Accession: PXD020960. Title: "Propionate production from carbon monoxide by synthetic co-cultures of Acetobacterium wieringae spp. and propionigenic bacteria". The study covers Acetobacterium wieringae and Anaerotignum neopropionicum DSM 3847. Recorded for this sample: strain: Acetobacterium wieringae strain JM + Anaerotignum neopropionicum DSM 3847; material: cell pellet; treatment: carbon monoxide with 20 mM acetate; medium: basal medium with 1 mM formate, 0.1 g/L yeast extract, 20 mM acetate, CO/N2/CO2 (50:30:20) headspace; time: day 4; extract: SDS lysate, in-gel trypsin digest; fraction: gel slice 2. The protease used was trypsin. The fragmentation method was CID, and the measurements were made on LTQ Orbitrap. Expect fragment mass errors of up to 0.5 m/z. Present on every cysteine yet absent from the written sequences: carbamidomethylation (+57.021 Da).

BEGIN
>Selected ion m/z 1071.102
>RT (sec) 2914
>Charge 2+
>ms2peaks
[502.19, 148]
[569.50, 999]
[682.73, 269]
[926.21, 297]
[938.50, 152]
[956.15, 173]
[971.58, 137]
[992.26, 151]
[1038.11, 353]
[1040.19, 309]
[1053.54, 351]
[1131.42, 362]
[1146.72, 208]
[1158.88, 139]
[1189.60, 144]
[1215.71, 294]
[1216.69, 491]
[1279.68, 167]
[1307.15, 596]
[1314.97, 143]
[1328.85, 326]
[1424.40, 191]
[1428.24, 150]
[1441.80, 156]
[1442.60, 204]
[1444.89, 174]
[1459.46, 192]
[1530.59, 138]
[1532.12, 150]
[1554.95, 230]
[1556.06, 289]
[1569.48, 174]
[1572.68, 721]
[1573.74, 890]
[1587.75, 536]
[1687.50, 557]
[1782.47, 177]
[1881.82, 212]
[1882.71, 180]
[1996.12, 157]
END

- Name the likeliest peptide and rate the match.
  1) QALAAVGSDLGM[Oxidation]DTLLPLVLK, very strong

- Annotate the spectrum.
  569.50 y_5 | 1215.71 y_11 | 1328.85 y_12 | 1530.59 y_14 | 1587.75 y_15 | 971.58 y_19^2+ | 926.21 b_10 | 1459.46 b_15 | 1572.68 b_16 | 1881.82 b_19 | 1996.12 y_20-NH3 | 1442.60 b_15-NH3 | 1882.71 b_19 isotope

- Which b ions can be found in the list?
  b10, b15, b16 and b19.

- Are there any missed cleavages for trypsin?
  None were missed.

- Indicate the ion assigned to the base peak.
  Ion: y_5. m/z: 569.50. Corresponds to the last 5 residues (PLVLK), charge 1+.

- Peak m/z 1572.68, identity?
  The signal at m/z 1572.68 is annotated b_16: the first 16 residues (QALAAVGSDLGMDTLL), charge 1+.